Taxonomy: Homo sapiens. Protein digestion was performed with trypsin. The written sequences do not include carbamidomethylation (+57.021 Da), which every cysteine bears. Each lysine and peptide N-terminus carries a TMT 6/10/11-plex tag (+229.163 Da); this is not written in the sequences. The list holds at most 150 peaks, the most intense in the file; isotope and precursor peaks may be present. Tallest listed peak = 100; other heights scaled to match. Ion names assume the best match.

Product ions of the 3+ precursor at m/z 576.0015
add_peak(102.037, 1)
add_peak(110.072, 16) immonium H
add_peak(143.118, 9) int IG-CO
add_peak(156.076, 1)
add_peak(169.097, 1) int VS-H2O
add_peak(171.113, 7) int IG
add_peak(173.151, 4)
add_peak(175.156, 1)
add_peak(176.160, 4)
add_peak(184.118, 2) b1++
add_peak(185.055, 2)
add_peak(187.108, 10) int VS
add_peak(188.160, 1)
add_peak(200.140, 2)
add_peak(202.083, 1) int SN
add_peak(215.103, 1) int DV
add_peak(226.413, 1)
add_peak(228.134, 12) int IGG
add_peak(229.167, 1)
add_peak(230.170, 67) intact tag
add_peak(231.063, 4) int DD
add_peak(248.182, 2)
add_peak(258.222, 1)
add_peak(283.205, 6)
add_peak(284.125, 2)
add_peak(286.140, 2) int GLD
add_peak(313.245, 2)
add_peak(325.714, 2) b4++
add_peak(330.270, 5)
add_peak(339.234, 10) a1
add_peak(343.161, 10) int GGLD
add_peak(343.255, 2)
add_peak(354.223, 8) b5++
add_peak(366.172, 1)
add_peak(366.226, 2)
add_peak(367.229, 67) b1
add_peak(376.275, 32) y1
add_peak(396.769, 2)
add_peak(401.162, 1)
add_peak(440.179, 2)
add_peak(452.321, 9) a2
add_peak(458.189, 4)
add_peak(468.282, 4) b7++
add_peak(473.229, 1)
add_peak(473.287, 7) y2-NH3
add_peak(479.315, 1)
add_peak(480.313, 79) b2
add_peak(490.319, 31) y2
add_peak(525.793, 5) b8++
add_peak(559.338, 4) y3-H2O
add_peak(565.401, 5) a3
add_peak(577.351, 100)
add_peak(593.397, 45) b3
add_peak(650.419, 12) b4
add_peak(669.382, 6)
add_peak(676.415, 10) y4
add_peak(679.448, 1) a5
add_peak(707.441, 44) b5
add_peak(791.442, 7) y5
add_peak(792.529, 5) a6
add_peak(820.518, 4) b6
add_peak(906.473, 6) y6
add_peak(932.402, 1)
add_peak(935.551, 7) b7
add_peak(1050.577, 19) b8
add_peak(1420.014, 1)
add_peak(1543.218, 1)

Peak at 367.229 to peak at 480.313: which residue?
The peaks are 113.084 apart, matching leucine or isoleucine (L/I) with residue mass 113.084.

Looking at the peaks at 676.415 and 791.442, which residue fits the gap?
Delta = 115.027; match: aspartate (D) (residue mass 115.027).

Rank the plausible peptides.
HLIGGLDDVSNK
Probability correct: 0.99
Alternatives: -

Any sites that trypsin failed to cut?
It has none.